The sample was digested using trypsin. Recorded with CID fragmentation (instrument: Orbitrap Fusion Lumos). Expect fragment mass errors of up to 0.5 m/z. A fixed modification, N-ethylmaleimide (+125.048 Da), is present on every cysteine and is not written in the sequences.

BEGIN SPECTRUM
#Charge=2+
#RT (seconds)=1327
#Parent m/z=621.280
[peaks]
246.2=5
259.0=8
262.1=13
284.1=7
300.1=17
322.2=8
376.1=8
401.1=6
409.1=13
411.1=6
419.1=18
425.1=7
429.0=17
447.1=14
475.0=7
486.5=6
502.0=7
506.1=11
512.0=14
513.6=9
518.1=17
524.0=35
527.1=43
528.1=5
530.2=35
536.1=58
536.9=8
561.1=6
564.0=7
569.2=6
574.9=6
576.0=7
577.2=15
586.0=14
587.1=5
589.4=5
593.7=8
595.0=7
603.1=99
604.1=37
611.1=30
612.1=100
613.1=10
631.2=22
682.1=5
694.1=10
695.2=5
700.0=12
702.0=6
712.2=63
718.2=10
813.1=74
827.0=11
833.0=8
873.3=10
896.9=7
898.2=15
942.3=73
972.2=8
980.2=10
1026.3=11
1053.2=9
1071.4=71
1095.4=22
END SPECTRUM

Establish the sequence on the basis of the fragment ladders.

A precursor at m/z 621.280 with charge 2+ means a neutral mass of 1240.545 Da.

y series | from C-terminus | start H2O + H+ (19.018):
y2 262.1: +243.1 = maybe D + K/Q, or E + N, or G + W, or R + S; order not shown
y3 409.1: +147.0 = F
y4 524.0: +114.9 = D
y5 611.1: +87.1 = S
y6 712.2: +101.1 = T
y7 813.1: +100.9 = T
y8 942.3: +129.2 = E
y9 1071.4: +129.1 = E
Last y ion to whole peptide (MH+): 170.2 = maybe A + V, or G + L/I; order not shown

b ladder from the N-terminus, baseline proton = 1.007:
b? 300.1: +299.1 = maybe A + C(+125.05), or L/I + W; order not shown
b? 429.0: +128.9 = E
b? 530.2: +101.2 = T
b? 631.2: +101.0 = T
b? 718.2: +87.0 = S
b? 980.2: +262.0 = maybe D + F, or D + M(+15.99), or M + M, or V + Y; order not shown
b? 1095.4: +115.2 = D
Difference between MH+ less water and the last b ion: 128.1 = K/Q

Combined: (170.2 Da)EETTSDFD(K/Q). These steps give only the mass of each gap.

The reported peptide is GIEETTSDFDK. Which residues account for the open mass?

170.2 Da is GI, whose residues add up to 170.106.
Peptide mass: 1240.546 Da (calculated).

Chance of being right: 99%
Annotated peaks:
612.1  p-H2O++
813.1  y7
942.3  y8
1071.4  y9
712.2  y6
536.1  y9++
530.2  b5
524.0  y4
611.1  y5
631.2  b6
1095.4  b10
429.0  b4
300.1  b3
262.1  y2
409.1  y3
506.1  y4-H2O
718.2  b7
980.2  b9
694.1  y6-H2O
401.1  a4
411.1  b4-H2O